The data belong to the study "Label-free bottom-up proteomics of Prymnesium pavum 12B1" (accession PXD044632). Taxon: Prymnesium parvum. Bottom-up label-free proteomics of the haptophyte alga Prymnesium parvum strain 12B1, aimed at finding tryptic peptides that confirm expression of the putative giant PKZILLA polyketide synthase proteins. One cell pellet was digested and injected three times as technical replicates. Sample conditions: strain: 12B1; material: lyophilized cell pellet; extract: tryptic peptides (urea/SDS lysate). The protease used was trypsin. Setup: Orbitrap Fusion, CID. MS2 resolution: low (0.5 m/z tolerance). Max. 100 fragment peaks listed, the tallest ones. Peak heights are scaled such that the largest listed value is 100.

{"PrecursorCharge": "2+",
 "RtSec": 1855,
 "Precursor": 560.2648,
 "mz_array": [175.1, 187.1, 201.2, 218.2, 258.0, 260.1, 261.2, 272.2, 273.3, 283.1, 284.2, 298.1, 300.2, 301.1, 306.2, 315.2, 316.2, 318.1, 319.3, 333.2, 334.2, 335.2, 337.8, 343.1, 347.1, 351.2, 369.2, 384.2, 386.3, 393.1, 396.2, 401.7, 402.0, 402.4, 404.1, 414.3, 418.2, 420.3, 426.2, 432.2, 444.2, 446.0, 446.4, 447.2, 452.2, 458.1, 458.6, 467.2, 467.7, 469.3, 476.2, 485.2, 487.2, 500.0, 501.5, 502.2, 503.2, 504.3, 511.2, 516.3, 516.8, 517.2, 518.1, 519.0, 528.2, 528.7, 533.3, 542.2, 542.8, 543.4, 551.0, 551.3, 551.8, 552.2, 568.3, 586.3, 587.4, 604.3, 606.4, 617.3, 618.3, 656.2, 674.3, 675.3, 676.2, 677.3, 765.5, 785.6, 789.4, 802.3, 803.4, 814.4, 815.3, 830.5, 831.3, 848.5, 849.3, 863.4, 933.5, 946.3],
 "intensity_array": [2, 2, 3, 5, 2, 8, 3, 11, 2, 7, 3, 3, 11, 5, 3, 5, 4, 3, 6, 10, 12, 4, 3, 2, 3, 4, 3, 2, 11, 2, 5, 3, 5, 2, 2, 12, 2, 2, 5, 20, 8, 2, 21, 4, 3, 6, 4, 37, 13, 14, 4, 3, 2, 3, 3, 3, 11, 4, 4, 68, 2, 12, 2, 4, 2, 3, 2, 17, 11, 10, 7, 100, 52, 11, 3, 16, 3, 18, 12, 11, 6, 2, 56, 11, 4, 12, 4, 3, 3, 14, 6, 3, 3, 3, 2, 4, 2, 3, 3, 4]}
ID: VSMQGTPM(ox)PR
Confidence: almost certain
PTMs: oxidation on M8
Monoisotopic mass: 1118.5213 Da
Matched intensity: 48%
Bond coverage: 7 of 9
Protein match: Plasma membrane ATPase (AB1Y20_014485, A0AB34IDV0)
Protein positions: 876-885
Species: Prymnesium parvum
Fragment assignments:
175.1	y1
272.2	y2
516.3	y4
617.3	y5
674.3	y6
802.3	y7
933.5	y8
467.2	y8++
187.1	b2
318.1	b3
446.4	b4
503.2	b5
604.3	b6
300.2	b3-H2O
485.2	b5-H2O
586.3	b6-H2O
830.5	b8-H2O
418.2	a4
551.3	prec-H2O++
447.2	b4 13C
504.3	b5 13C
587.4	b6-H2O 13C
675.3	y6 13C
803.4	y7 13C